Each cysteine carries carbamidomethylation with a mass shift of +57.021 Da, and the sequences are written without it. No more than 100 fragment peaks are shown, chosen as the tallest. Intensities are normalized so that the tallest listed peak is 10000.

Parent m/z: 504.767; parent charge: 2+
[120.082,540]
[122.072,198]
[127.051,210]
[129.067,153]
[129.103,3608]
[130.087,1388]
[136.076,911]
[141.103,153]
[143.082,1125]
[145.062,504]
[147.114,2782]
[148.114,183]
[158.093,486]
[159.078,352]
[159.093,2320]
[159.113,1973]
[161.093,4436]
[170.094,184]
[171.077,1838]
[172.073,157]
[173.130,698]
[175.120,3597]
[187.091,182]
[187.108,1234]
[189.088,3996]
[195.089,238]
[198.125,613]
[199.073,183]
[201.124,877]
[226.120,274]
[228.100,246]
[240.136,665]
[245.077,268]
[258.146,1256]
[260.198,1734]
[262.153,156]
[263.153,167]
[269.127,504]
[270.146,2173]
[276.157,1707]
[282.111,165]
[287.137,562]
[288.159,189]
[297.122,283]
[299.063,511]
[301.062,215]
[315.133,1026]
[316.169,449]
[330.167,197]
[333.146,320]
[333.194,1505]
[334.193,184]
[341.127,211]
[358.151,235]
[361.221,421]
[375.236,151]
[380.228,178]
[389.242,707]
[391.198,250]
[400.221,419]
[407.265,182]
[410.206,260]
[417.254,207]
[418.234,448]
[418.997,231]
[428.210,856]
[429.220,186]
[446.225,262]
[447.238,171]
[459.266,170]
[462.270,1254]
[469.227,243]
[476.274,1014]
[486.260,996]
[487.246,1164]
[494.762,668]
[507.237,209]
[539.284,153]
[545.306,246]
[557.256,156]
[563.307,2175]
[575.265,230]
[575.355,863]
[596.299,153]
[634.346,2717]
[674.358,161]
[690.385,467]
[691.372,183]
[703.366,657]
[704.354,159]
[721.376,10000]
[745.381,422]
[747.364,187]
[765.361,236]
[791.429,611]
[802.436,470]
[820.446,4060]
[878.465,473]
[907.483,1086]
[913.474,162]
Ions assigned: y1 +K 147.114, y2 +E 276.157, y3 +I 389.242, y4 +S 476.274, y5 +S 563.307, y6 +A 634.346, y7 +S 721.376, y8 +V 820.446, y9 +S 907.483, b2 +TS 189.088, b3 +V 288.159, b5 +SA 446.225, y1-H2O 129.103, y1-NH3 130.087, y2-H2O 258.146, y7-H2O 703.366, y7-NH3 704.354, y8-H2O 802.436, b2-H2O 171.077, b3-H2O 270.146, a2 161.093, a5 418.234, int(SA) 159.078, int(SV-CO) 159.113, int(SI-CO) 173.130, int(SV) 187.108, int(SI) 201.124, int(SIE) 330.167
Leading candidate: TSVSASSIEK
Confidence: very high
PTMs: none; Intensity explained: 60%; Bond coverage: 9 of 9; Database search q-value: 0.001; Source protein: Arginase 1, mitochondrial (ARGAH1, P46637); Residues: 22-31; Protein's organism: Arabidopsis thaliana; Observed mass: 1007.519 Da; Stretches of unproven order: none

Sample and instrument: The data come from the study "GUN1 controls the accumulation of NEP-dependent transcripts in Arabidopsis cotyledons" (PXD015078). Sampled organism(s): Arabidopsis thaliana. Recorded for this sample: strain: Col-0; genotype: wild type; material: seedlings (cotyledons); treatment: lincomycin; time: 6 days after sowing; extract: soluble protein fraction. The peptides result from digestion with trypsin. These spectra were measured on Q Exactive.